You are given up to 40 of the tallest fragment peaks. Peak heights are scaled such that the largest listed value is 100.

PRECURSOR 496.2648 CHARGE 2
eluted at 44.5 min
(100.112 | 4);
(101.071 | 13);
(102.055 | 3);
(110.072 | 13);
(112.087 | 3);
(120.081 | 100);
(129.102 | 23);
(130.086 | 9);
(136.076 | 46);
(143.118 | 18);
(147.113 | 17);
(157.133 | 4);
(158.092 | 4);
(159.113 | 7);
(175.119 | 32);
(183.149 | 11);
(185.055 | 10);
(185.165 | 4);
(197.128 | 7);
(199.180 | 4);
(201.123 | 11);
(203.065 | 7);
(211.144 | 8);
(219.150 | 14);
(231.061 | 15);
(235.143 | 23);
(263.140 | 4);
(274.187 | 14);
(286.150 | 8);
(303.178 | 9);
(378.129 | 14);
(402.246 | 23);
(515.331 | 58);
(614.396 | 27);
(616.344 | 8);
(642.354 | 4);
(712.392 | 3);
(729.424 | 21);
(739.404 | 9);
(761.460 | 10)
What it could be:
- DDFVLVQR - 99%
PTMs: none
Chemical formula: C44H70N12O14
Monoisotopic mass: 990.5134 Da
Precursor error: +1.6 ppm
Cleavages seen: 6 of 7
Taxon: Mus musculus
Order taken from the database: none
Assigned peaks:
(100.112 | 4) = none;
(101.071 | 13) = immonium Q;
(102.055 | 3) = none;
(110.072 | 13) = none;
(112.087 | 3) = immonium R-NH3;
(120.081 | 100) = immonium F;
(129.102 | 23) = none;
(130.086 | 9) = none;
(136.076 | 46) = none;
(143.118 | 18) = none;
(147.113 | 17) = none;
(157.133 | 4) = none;
(158.092 | 4) = y1-NH3;
(159.113 | 7) = none;
(175.119 | 32) = y1;
(183.149 | 11) = none;
(185.055 | 10) = none;
(185.165 | 4) = none;
(197.128 | 7) = none;
(199.180 | 4) = none;
(201.123 | 11) = none;
(203.065 | 7) = a2;
(211.144 | 8) = none;
(219.150 | 14) = none;
(231.061 | 15) = b2;
(235.143 | 23) = none;
(263.140 | 4) = none;
(274.187 | 14) = none;
(286.150 | 8) = y2-NH3;
(303.178 | 9) = y2;
(378.129 | 14) = b3;
(402.246 | 23) = y3;
(515.331 | 58) = y4;
(614.396 | 27) = y5;
(616.344 | 8) = none;
(642.354 | 4) = none;
(712.392 | 3) = none;
(729.424 | 21) = none;
(739.404 | 9) = none;
(761.460 | 10) = y6

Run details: Species: Mus musculus. This study looks for mouse intestinal crypt proteins that bind the circular RNA circDmbt1. Crypt protein extracts were pulled down with a biotin-labelled circDmbt1 probe or a control probe and analysed by mass spectrometry. Sample details: material: intestinal crypt protein extract; treatment: control RNA probe pull-down; extract: biotin RNA probe pull-down eluate. Proteolysis: trypsin. Measured on Q Exactive (HCD).